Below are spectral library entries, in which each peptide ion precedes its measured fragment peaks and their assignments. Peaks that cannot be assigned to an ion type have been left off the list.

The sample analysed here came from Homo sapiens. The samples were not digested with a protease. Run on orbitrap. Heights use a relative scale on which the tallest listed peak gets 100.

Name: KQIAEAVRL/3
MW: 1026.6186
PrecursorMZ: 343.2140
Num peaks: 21
72.081 46 Imm-V
84.045 17 Imm-E-H2O
84.082 22 Imm-K-NH3
86.097 100 Imm-L/I
102.056 22 Imm-E
239.151 9 b2-H2O
240.134 5 b2-NH3
242.152 5 int QI
257.161 6 b2
271.178 8 y2-NH3
288.204 14 y2
352.234 7 b3-H2O
353.219 5 b3-NH3
370.246 25 b3
387.272 21 y3
441.284 15 b4
456.255 7 int EAVR
458.310 38 y4
569.342 15 y5-H2O
570.328 7 b5
587.353 14 y5
Conf.: 0.99